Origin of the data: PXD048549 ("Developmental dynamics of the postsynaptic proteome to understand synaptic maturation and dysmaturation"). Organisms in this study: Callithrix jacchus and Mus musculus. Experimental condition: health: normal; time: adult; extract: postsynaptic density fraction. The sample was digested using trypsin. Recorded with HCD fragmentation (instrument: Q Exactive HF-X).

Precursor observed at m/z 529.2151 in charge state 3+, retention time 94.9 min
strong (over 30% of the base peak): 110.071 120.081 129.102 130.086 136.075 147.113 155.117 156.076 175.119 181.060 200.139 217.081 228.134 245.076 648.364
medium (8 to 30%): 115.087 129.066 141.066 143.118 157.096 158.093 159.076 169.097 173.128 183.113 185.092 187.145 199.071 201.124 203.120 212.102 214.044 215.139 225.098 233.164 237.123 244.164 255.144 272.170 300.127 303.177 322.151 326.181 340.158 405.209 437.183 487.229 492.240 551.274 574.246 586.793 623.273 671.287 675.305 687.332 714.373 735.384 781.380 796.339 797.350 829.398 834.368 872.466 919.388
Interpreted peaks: 156.08 y1 +H; 300.13 y3 +SG; 437.18 y4 +H; 574.25 y5 +H; 687.33 y6 +L; 919.39 y8 +C(cm)A; 671.29 y12++; 245.08 b2 +DE; 217.08 a2; 110.07 H immonium; 136.08 Y immonium
Suggested sequence: DEGTYTC(cm)ALHHSGH, 99%
Modified residues: carboxymethylation on C7
Calculated mass: 1584.6263 Da
Precursor error: -1.8 ppm
Matched intensity: 27%
Cleavages seen: 7 of 13
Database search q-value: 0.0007
Source protein: Thy-1 membrane glycoprotein (THY1, A0A5F4WGV9)
Species: Callithrix jacchus
Termini: one end was not made by the enzyme
Order not fixed by the main ion series: D1-E2, G3-T6, C7-A8, S12-G13